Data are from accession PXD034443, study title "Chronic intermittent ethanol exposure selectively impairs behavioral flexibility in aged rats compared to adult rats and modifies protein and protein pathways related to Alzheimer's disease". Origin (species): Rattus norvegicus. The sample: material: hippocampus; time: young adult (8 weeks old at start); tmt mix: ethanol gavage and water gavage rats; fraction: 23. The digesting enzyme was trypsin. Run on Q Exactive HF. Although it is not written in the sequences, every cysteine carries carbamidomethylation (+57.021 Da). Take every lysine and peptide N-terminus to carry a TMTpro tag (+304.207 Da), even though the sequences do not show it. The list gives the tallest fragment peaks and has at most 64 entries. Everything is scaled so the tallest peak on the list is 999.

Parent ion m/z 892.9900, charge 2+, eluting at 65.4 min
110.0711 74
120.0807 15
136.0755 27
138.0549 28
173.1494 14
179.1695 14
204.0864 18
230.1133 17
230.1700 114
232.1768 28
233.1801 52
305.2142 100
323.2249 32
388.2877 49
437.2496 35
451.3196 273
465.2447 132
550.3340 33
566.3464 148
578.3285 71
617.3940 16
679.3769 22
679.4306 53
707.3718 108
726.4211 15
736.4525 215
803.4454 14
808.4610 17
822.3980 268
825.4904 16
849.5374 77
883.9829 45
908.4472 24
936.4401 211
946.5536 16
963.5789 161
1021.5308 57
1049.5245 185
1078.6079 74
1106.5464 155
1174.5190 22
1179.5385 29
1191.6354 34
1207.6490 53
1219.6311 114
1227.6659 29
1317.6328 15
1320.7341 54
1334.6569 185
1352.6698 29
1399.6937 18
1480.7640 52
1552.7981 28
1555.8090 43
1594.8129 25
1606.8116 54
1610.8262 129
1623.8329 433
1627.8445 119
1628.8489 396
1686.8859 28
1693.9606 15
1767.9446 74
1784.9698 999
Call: CLEDNLGIDK
Est. probability: 99%
Chemical formula: C64[13C]14H131N15[15N]4O25S; Monoisotopic mass: 1783.9635 Da; Intensity explained: 65%; Bond coverage: 9 of 9
Ions assigned: 305.21: whole tag | 437.25: a1 | 451.32: y1 | 465.24: b1 | 550.33: a2 | 566.35: y2 | 578.33: b2 | 679.38: a3 | 679.43: y3 | 707.37: b3 | 736.45: y4 | 822.40: b4 | 849.54: y5 | 883.98: p-H2O²⁺ | 908.45: a5 | 936.44: b5 | 946.55: y6-NH3 | 963.58: y6 | 1021.53: a6 | 1049.52: b6 | 1078.61: y7 | 1106.55: b7 | 1191.64: a8 | 1207.65: y8 | 1219.63: b8 | 1317.63: b9-NH3 | 1320.73: y9 | 1334.66: b9 | 1784.97: p